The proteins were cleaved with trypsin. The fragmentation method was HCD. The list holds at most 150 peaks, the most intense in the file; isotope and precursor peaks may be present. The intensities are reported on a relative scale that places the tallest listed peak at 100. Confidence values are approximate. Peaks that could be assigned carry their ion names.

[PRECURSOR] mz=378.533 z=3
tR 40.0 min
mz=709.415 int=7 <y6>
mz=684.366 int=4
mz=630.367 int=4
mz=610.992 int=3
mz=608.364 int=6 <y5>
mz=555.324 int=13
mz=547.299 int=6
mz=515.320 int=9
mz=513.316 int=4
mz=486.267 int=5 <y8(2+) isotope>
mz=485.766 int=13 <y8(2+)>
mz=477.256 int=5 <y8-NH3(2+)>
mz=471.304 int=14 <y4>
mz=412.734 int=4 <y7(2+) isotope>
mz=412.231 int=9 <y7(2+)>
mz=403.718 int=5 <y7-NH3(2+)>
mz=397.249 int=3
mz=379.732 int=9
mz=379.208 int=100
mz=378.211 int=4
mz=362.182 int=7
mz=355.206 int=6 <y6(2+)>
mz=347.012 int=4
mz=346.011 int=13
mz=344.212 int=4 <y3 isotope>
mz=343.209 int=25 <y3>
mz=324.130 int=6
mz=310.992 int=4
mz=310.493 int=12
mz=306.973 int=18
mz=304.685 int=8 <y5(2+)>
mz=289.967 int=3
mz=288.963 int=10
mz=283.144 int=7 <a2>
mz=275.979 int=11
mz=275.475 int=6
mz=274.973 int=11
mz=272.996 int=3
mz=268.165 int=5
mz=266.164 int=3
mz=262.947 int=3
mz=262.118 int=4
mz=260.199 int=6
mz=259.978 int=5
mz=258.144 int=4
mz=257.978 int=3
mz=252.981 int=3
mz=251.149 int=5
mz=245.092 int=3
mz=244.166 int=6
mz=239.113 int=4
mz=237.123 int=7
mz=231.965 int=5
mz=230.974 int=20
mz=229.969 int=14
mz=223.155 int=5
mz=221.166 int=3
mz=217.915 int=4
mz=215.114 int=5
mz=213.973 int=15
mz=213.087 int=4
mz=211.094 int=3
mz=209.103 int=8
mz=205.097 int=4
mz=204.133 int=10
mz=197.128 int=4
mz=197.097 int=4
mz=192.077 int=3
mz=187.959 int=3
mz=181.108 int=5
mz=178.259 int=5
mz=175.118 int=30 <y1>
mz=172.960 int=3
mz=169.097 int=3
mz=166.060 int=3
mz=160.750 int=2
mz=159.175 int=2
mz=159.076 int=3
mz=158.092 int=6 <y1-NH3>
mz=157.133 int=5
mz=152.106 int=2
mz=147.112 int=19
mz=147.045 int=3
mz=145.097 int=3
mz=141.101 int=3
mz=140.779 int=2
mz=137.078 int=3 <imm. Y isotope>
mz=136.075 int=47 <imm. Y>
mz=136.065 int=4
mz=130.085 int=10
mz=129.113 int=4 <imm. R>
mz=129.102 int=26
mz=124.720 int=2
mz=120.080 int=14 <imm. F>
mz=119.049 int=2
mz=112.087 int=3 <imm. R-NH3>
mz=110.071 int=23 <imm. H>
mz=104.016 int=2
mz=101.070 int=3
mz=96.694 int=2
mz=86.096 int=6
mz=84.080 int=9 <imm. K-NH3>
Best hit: YFNTHKPAR
Assignment confidence: 99%
Not ruled out: none
PTMs: none
Theoretical neutral mass: 1132.5778 Da
Intensity explained: 31%
Bonds covered: 7 of 8
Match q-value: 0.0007
Order not shown by the fragments: P7-A8